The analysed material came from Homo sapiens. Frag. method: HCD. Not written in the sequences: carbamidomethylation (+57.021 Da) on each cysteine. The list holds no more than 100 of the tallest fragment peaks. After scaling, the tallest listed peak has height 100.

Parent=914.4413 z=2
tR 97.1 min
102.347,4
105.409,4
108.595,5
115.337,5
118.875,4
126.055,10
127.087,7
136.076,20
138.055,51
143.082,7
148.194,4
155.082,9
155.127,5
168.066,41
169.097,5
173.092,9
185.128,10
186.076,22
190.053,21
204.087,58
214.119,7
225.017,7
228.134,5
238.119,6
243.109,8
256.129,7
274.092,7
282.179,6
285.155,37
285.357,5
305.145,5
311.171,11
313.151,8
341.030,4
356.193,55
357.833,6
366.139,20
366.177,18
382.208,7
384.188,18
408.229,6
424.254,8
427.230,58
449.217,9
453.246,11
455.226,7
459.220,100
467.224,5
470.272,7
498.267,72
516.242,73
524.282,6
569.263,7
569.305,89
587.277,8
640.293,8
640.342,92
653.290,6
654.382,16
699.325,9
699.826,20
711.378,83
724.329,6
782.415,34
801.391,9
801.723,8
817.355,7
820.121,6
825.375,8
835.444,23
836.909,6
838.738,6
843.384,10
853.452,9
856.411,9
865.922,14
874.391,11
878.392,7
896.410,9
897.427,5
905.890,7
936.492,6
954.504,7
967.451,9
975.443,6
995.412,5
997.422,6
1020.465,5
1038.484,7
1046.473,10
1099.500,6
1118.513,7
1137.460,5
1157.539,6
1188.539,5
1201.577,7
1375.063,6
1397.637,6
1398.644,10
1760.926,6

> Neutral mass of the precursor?
The expression (m/z − 1.00728) × 2 evaluates to 1826.868 Da.

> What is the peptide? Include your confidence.
AAAAAAAAAAAATGTEAGPGTAGG (prob. 0.99)

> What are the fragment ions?
127.09 internal GP-28
143.08 b2
155.08 internal GP
173.09 internal AT
214.12 b3
238.12 internal PGT-18
256.13 internal PGT
285.16 b4
305.15 y4
313.15 internal GPGT
356.19 b5
384.19 internal PGTAG
427.23 b6
459.22 y6
470.27 a7
498.27 b7
516.24 y7
569.26 y8-18
569.31 b8
587.28 y8
640.34 b9
711.38 b10
782.42 b11
835.44 b12-18
853.45 b12
874.39 y11
936.49 b13-18
954.50 b13
975.44 y12
1046.47 y13
1099.50 y14-18
1188.54 y15

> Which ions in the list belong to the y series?
y4, y6, y7, y8, y11, y12, y13 and y15.

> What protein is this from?
Lysine-specific histone demethylase 1A (KDM1A, O60341), residues 7 to 30.

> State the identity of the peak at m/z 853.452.
The peak at m/z 853.452 comes from b12, that is, the first 12 residues (AAAAAAAAAAAA), charge 1+.